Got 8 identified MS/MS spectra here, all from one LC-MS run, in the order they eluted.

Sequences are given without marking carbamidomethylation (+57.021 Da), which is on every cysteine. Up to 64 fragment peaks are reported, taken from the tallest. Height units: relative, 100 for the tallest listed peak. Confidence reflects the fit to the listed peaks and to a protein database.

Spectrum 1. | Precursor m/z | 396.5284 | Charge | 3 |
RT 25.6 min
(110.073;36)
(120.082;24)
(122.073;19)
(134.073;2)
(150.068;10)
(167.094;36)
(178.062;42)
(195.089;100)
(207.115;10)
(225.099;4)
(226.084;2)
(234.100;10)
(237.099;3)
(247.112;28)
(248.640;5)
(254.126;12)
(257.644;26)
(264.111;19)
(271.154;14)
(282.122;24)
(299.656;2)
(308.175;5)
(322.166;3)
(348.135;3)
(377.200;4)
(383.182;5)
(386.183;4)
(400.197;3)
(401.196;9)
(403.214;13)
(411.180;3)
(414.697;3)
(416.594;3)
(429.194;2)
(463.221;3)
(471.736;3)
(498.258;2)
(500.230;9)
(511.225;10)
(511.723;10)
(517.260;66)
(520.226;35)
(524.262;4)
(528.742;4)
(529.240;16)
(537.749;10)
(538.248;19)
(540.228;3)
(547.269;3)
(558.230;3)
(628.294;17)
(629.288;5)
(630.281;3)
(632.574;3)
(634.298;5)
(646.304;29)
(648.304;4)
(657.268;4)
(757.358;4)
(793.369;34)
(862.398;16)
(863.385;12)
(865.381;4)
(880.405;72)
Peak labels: 247.112 = y2 +PM, 403.214 = y3 +R, 517.260 = y4 +N, 646.304 = y5 +E, 793.369 = y6 +F, 880.405 = y7 +S, 537.749 = y9^2+ +GH, 308.175 = b3 +IGH, 386.183 = y3-17, 500.230 = y4-17, 628.294 = y5-18, 862.398 = y7-18, 863.385 = y7-17, 528.742 = y9-18^2+, 529.240 = y9-17^2+, 377.200 = b4-18, 524.262 = b5-18, 167.094 = GH-28 internal, 195.089 = GH internal, 225.099 = HS internal, 264.111 = GHS-18 internal, 271.154 = NR internal, 282.122 = GHS internal, 400.197 = ENR internal, 429.194 = GHSF internal, 547.269 = FENR internal, 110.073 = imm(H), 120.082 = imm(F)
Proposed sequence: IGHSFENRPM [high, 99%]
Chemical formula: C51H78N16O15S; Protein match: Carboxypeptidase A4 (CPA4, Q9UI42); Order not shown by the fragments: G2-H3, P9-M10

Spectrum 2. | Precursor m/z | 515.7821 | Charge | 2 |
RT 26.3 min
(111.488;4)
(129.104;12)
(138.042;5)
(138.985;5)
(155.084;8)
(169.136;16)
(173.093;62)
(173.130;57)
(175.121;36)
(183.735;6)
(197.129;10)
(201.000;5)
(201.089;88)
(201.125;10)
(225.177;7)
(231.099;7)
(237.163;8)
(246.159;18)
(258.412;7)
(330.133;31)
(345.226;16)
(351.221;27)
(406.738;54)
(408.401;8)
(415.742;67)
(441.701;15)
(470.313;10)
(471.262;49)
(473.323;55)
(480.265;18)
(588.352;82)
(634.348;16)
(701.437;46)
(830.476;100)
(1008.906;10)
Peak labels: 175.121 = y1 +R, 246.159 = y2 +A, 345.226 = y3 +V, 473.323 = y4 +K, 237.163 = y4^2+, 588.352 = y5 +D, 701.437 = y6 +L, 351.221 = y6^2+, 830.476 = y7 +E, 415.742 = y7^2+, 480.265 = y8^2+ +E, 201.089 = b2 +AE, 330.133 = b3 +E, 406.738 = y7-18^2+, 471.262 = y8-18^2+, 173.093 = a2
Proposed sequence: AEELDKVAR [high, 99%]
Chemical formula: C43H75N13O16; Protein match: Carboxypeptidase A4 (CPA4, Q9UI42); Order not shown by the fragments: none

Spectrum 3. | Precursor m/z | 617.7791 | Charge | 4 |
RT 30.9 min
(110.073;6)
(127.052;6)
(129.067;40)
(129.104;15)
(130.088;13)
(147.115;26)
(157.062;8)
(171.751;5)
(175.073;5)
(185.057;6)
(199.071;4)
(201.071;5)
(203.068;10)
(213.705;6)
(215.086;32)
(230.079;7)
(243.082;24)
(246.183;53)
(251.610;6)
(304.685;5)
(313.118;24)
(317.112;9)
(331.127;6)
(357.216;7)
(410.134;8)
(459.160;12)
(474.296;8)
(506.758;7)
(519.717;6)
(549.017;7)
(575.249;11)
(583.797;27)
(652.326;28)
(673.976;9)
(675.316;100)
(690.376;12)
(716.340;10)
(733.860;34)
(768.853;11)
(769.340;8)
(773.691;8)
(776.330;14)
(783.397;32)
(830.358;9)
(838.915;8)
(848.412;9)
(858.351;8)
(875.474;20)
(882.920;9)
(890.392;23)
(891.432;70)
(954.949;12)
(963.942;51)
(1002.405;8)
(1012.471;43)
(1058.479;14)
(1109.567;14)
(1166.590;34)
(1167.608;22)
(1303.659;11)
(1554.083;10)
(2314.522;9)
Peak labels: 147.115 = y1 +K, 246.183 = y2 +V, 474.296 = y4 +VE, 690.376 = y6 +SE, 506.758 = y9^2+ +HAN, 1109.567 = y10 +P, 1166.590 = y11 +G, 583.797 = y11^2+, 1303.659 = y12 +H, 652.326 = y12^2+, 733.860 = y13^2+ +Y, 783.397 = y14^2+ +V, 891.432 = y16^2+ +SE, 129.104 = y1-18, 130.088 = y1-17, 357.216 = y3-18, 838.915 = y15-18^2+, 882.920 = y16-17^2+, 313.118 = NSE-18 internal, 317.112 = SDN internal, 331.127 = NSE internal, 110.073 = imm(H)
Proposed sequence: (+42.01)-ASDNPCSEVYHGPHANSEVEVK [high, 99%]
Chemical formula: C103H154N30O39S; Protein match: Carboxypeptidase A4 (CPA4, Q9UI42); Order not shown by the fragments: A1-C6, S7-E8, H14-N16, S17-E18, V19-E20

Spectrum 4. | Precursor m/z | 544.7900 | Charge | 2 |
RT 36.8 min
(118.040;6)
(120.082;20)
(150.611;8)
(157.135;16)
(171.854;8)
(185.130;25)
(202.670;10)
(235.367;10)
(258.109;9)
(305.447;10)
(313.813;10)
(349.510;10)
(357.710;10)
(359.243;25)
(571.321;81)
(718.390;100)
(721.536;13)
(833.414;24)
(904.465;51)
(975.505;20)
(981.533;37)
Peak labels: 359.243 = y3 +LAR, 571.321 = y5 +PD, 718.390 = y6 +F, 833.414 = y7 +D, 904.465 = y8 +A, 975.505 = y9 +A, 185.130 = b2 +IA, 157.135 = a2, 258.109 = AAD internal, 120.082 = imm(F)
Proposed sequence: IAADFPDLAR [fairly high, 90%]
Chemical formula: C49H77N13O15; Protein match: Carboxypeptidase A4 (CPA4, Q9UI42); Order not shown by the fragments: P6-D7, L8-R10

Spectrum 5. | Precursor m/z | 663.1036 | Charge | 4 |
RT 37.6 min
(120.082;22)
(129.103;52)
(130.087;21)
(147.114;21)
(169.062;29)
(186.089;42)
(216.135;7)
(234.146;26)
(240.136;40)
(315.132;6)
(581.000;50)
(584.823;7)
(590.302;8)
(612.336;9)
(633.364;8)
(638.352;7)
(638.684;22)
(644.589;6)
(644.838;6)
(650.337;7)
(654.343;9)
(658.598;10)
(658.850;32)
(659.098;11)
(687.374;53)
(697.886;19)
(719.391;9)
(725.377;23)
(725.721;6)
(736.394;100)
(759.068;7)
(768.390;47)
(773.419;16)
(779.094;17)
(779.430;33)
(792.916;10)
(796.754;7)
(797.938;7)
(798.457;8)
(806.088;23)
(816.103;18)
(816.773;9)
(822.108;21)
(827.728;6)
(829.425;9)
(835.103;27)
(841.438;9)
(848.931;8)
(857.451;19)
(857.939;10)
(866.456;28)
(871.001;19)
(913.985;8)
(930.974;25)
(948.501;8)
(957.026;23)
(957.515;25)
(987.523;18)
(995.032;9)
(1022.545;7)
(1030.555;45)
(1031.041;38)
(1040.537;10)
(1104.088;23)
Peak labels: 147.114 = y1 +K, 234.146 = y2 +S, 871.001 = y15^2+, 581.000 = y15^3+, 957.026 = y17^2+ +GD, 638.352 = y17^3+, 1030.555 = y18^2+ +F, 687.374 = y18^3+, 1104.088 = y19^2+ +F, 736.394 = y19^3+, 779.094 = y20^3+ +K, 822.108 = y21^3+ +E, 186.089 = b2 +GQ, 315.132 = b3 +E, 590.302 = b5 +KF, 725.377 = b19^3+, 768.390 = b20^3+ +E, 806.088 = b21^3+ +I, 835.103 = b22^3+ +S, 129.103 = y1-18, 130.087 = y1-17, 216.135 = y2-18, 798.457 = y14-17^2+, 948.501 = y17-17^2+, 169.062 = b2-17, 658.598 = precursor-18^4+, 658.850 = precursor-17^4+, 120.082 = imm(F), 659.098 = precursor-17^4+ iso1, 779.430 = y20^3+ iso1
Proposed sequence: GQEKFFGDQVLRINVRNGDEISK [high, 99%]
Chemical formula: C115H185N35O37; Protein match: Carboxypeptidase A4 (CPA4, Q9UI42); Order not shown by the fragments: G1-Q2, G7-D8, Q9-D19

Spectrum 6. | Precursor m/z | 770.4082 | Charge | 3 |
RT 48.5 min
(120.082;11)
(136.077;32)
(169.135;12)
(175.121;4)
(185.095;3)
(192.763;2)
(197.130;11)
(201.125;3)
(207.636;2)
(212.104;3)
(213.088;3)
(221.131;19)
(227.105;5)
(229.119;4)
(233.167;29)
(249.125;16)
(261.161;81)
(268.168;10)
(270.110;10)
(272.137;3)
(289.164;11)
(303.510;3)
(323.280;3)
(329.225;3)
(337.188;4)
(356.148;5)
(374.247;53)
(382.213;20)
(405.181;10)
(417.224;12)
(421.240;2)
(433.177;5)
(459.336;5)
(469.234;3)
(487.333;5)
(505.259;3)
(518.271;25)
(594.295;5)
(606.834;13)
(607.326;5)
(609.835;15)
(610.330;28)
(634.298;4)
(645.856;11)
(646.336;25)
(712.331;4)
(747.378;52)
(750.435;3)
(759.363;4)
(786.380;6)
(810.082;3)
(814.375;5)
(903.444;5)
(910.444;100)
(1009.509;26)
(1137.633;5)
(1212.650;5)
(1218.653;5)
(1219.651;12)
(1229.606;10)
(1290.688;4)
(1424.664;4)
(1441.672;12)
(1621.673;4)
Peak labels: 175.121 = y1 +R, 289.164 = y2 +N, 417.224 = y3 +Q, 518.271 = y4 +T, 646.336 = y5 +Q, 747.378 = y6 +T, 910.444 = y7 +Y, 1009.509 = y8 +V, 505.259 = y8^2+, 1229.606 = y10 +GY, 1441.672 = y12 +PD, 261.161 = b2 +IF, 374.247 = b3 +L, 487.333 = b4 +L, 1137.633 = b11, 272.137 = y2-17, 1424.664 = y12-17, 712.331 = y12-18^2+, 903.444 = y16-17^2+, 233.167 = a2, 459.336 = a4, 169.135 = PV-28 internal, 185.095 = PD-28 internal, 197.130 = PV internal, 212.104 = NP internal, 213.088 = PD internal, 268.168 = PVA internal, 270.110 = PDG internal, 382.213 = PVAN internal, 433.177 = PDGY internal, 594.295 = PVANPD internal, 120.082 = imm(F), 136.077 = imm(Y)
Proposed sequence: IFLLPVANPDGYVYTQTQNR [high, 99%]
Chemical formula: C106H161N27O31; Protein match: Carboxypeptidase A4 (CPA4, Q9UI42); Order not shown by the fragments: I1-F2, P5-N8, P9-D10

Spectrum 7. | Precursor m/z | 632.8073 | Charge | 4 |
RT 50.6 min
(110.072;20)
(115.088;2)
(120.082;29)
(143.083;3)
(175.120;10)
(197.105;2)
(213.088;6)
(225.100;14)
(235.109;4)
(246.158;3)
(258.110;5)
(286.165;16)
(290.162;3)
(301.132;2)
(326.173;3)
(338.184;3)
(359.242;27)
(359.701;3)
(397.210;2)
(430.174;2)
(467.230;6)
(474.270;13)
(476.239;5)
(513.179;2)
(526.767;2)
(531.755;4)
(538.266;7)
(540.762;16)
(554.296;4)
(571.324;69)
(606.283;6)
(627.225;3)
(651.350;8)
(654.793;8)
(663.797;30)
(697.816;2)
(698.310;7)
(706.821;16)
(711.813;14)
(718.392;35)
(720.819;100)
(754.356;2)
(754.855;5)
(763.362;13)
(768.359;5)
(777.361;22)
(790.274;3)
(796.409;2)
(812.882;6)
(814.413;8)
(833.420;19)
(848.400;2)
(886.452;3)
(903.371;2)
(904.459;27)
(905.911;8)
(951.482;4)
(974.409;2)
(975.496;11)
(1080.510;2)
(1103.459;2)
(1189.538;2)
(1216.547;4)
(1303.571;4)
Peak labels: 175.120 = y1 +R, 246.158 = y2 +A, 359.242 = y3 +L, 474.270 = y4 +D, 571.324 = y5 +P, 286.165 = y5^2+, 718.392 = y6 +F, 359.701 = y6^2+, 833.420 = y7 +D, 904.459 = y8 +A, 975.496 = y9 +A, 225.100 = b2 +HS, 338.184 = b3 +L, 467.230 = b4 +E, 538.266 = b5 +A, 651.350 = b6 +I, 814.413 = b7 +Y, 951.482 = b8 +H, 476.239 = b8^2+, 1080.510 = b9 +E, 540.762 = b9^2+, 606.283 = b10^2+ +M, 663.797 = b11^2+ +D, 720.819 = b12^2+ +N, 777.361 = b13^2+ +I, 812.882 = b14^2+ +A, 848.400 = b15^2+ +A, 905.911 = b16^2+ +D, 554.296 = y5-17, 886.452 = y8-18, 796.409 = b7-18, 531.755 = b9-18^2+, 654.793 = b11-18^2+, 711.813 = b12-18^2+, 768.359 = b13-18^2+, 197.105 = a2, 115.088 = AA-28 internal, 143.083 = AA internal, 213.088 = PD internal, 258.110 = AAD internal, 301.132 = YH internal, 326.173 = PDL internal, 397.210 = PDLA internal, 430.174 = YHE internal, 513.179 = HEMD internal, 110.072 = imm(H), 120.082 = imm(F)
Proposed sequence: HSLEAIYHEMDNIAADFPDLAR [high, 99%]
Chemical formula: C111H166N30O36S; Protein match: Carboxypeptidase A4 (CPA4, Q9UI42); Order not shown by the fragments: H1-S2

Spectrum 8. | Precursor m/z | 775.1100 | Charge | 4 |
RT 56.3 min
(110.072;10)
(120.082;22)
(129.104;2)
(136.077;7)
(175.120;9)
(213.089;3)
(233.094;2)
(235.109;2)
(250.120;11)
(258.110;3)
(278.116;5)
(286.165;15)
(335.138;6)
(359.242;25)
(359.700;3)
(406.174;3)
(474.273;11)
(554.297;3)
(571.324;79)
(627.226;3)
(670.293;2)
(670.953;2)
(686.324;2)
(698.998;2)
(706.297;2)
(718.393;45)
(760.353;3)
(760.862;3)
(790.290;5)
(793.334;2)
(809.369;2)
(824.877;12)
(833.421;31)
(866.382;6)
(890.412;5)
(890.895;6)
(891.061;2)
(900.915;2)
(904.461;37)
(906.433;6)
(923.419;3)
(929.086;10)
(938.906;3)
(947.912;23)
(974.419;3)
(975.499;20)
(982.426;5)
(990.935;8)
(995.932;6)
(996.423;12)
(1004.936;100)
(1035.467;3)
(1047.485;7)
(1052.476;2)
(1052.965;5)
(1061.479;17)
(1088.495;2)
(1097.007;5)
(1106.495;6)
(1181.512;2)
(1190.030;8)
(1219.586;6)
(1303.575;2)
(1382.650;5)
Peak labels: 175.120 = y1 +R, 359.242 = y3 +LA, 474.273 = y4 +D, 571.324 = y5 +P, 286.165 = y5^2+, 718.393 = y6 +F, 359.700 = y6^2+, 833.421 = y7 +D, 904.461 = y8 +A, 975.499 = y9 +A, 278.116 = b2 +NY, 335.138 = b3 +G, 406.174 = b4 +A, 706.297 = b6 +YH, 793.334 = b7 +S, 1035.467 = b9 +LE, 1106.495 = b10 +A, 1219.586 = b11 +I, 1382.650 = b12 +Y, 760.353 = b13^2+ +H, 824.877 = b14^2+ +E, 947.912 = b16^2+ +MD, 1004.936 = b17^2+ +N, 670.293 = b17^3+, 1061.479 = b18^2+ +I, 1097.007 = b19^2+ +A, 1190.030 = b21^2+ +AD, 554.297 = y5-17, 1088.495 = b10-18, 938.906 = b16-18^2+, 995.932 = b17-18^2+, 996.423 = b17-17^2+, 1052.476 = b18-18^2+, 1052.965 = b18-17^2+, 1181.512 = b21-17^2+, 1303.575 = b23-17^2+, 250.120 = a2, 213.089 = PD internal, 235.109 = AY internal, 258.110 = AAD internal, 110.072 = imm(H), 120.082 = imm(F), 136.077 = imm(Y)
Proposed sequence: NYGAYHSLEAIYHEMDNIAADFPDLAR isolated at M+1 [fairly high, 90%]
Chemical formula: C138H198N36O44S; Protein match: Carboxypeptidase A4 (CPA4, Q9UI42); Order not shown by the fragments: N1-Y2, Y5-H6, L8-E9, M15-D16, L25-A26

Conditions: Sample species: Homo sapiens. Ions fragmented via HCD.